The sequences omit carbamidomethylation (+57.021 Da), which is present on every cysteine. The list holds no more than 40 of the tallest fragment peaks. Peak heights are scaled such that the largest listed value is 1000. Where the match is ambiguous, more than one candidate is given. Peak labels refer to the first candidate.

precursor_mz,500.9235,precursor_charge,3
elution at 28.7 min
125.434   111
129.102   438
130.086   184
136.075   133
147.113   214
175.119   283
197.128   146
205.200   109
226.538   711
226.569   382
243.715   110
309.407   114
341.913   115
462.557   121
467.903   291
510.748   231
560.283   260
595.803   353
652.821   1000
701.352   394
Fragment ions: [(175.119, "y1"), (197.128, "b2"), (467.903, "y12^3"), (510.748, "y8^2"), (560.283, "y9^2"), (595.803, "y10^2"), (652.821, "y11^2"), (701.352, "y12^2")]
Proposed sequence: VPNAVSRDETAWR
ID confidence: firm
Not ruled out: nothing close
Modified residues: none | Elemental formula: C64H101N21O21 | Theoretical neutral mass: 1499.7481 Da | Bond coverage: 6 of 12 | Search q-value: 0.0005 | Stretches of unproven order: S6-W12

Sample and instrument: The sample was prepared from Fomitopsis pinicola. Enzyme: trypsin. What were the spectra measured on? Orbitrap Exploris 480.